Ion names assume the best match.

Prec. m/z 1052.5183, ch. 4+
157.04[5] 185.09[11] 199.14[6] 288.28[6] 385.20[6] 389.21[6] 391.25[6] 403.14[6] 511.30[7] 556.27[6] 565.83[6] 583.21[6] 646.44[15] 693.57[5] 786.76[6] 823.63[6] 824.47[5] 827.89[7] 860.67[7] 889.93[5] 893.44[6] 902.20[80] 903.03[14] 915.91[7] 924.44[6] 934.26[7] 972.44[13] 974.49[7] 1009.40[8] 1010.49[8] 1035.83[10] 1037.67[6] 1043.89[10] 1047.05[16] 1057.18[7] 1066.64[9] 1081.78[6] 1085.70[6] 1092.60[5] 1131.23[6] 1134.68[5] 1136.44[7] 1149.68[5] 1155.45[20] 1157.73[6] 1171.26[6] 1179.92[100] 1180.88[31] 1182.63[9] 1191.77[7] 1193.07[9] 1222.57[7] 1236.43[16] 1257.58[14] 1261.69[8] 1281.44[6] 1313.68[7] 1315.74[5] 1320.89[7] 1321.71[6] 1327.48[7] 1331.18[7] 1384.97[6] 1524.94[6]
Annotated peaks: 185.09 b2 | 288.28 y2 | 389.21 y3 | 511.30 b6-18 | 646.44 y6 | 902.20 y17(2+) | 974.49 b10 | 1009.40 y19(2+) | 1066.64 y20(2+) | 1131.23 y21(2+) | 1179.92 y22(2+) | 1236.43 y23(2+) | 1524.94 b29(2+)
Peptide: LAADGTVMNTFAHKC[+47.9847]QLPEDVDPTSVTSALREDGSLTIR [35%]

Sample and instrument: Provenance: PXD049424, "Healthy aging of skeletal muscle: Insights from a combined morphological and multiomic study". Sample: Homo sapiens. Sample details: material: skeletal muscle biopsy; clinical group: healthy (no neuromuscular disorder); extract: whole tissue protein lysate, tryptic digest. Peptides were generated by digestion with trypsin. The mass spectrometer used was Orbitrap Fusion Lumos, with HCD as the fragmentation method. Expect fragment mass errors of up to 0.5 m/z.